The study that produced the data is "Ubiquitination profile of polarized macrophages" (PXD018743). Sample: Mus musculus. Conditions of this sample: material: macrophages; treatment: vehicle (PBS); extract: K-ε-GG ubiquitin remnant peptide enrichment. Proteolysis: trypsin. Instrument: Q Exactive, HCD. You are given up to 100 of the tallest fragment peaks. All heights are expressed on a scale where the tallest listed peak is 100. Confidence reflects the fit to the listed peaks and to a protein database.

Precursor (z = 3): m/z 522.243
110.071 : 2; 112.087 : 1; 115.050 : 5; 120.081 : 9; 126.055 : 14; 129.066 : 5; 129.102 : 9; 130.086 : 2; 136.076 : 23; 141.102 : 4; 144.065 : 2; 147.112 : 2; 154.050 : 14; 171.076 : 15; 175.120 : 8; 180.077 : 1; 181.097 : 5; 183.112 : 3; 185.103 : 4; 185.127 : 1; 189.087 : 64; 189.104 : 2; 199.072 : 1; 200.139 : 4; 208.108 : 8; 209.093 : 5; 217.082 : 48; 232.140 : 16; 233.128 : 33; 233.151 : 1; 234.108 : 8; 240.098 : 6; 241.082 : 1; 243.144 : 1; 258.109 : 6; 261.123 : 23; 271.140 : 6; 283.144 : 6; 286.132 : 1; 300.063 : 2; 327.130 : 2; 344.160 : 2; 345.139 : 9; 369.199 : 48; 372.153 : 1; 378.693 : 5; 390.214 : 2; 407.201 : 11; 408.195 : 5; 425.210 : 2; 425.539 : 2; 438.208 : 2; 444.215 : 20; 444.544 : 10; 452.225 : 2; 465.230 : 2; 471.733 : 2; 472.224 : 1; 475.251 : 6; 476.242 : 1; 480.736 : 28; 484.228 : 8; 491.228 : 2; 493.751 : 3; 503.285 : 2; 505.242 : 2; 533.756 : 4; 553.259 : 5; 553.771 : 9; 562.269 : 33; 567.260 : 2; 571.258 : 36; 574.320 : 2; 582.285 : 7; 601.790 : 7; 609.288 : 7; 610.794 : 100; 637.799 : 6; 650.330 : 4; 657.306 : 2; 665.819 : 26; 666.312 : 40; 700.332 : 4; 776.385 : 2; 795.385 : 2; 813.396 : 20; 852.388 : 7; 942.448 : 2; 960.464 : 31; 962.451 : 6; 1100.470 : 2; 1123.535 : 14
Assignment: SEQPYFK(+114.04)SDHGR
Probability: 99%
PTMs: a diglycine remnant of ubiquitin on K7 | Chemical formula: C67H97N21O23 | Calculated monoisotopic mass: 1563.7066 Da | Matched intensity: 74% | Bond coverage: 10 of 11 | Source protein: Class E basic helix-loop-helix protein 40 (Bhlhe40, O35185) | Position in protein: 256-267
Peak annotations:
175.12 y1
232.14 y2
369.20 y3
185.10 y3^2
484.23 y4
571.26 y5
286.13 y5^2
813.40 y6
407.20 y6^2
960.46 y7
480.74 y7^2
1123.54 y8
562.27 y8^2
610.79 y9^2
217.08 b2
345.14 b3
795.39 y6-H2O
942.45 y7-H2O
471.73 y7-H2O^2
472.22 y7-NH3^2
553.26 y8-H2O^2
601.79 y9-H2O^2
665.82 y10-H2O^2
666.31 y10-NH3^2
199.07 b2-H2O
327.13 b3-H2O
189.09 a2
233.13 int. PY-CO
240.10 int. EQ-H2O
258.11 int. EQ
261.12 int. PY
390.21 int. FK(+114.04)
650.33 int. PYFK(+114.04)
852.39 int. PYFK(+114.04)SD
110.07 immonium H
112.09 immonium R-NH3
120.08 immonium F
136.08 immonium Y